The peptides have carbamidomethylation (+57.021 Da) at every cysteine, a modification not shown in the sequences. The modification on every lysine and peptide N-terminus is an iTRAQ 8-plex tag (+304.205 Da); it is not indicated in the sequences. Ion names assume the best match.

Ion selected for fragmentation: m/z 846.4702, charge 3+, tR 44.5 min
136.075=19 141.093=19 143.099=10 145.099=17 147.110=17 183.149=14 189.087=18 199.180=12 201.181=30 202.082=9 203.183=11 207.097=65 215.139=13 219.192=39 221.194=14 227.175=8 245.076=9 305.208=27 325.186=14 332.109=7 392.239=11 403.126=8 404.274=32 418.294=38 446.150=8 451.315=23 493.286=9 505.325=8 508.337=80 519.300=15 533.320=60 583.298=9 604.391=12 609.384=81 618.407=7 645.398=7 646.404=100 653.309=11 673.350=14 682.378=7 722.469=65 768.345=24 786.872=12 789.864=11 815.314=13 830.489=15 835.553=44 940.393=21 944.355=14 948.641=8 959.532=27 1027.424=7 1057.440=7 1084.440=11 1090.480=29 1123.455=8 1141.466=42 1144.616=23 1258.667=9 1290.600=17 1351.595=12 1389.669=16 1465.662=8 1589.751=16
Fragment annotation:
  199.180 int II-CO
  202.082 int NS
  215.139 int IT
  227.175 int II
  245.076 int DE
  332.109 int SDE
  418.294 b1
  446.150 int NSDE
  451.315 y1
  505.325 a2
  508.337 y2
  533.320 b2
  609.384 y3
  618.407 a3
  646.404 b3
  722.469 y4
  830.489 b5
  835.553 y5
  948.641 y6
  959.532 b6
  1144.616 b8
  1589.751 b12
Peptide candidates:
* IDLPSEGQNSDEIIITGK: 99%
Elemental formula: C96[13C]14H185N27[15N]2O38
Intensity explained: 48%
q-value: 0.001
Neutral mass: 2536.389 Da
Residues the ladder does not order: P4-S5, G7-Q8, N9-E12

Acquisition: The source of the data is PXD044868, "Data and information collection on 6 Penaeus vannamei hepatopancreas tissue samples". The biological source of the sample is Penaeus vannamei. Sample details: material: hepatopancreas; treatment: white spot syndrome virus infection; time: 12 h post infection. The proteins had been digested by trypsin. Analysis was carried out on Q Exactive HF.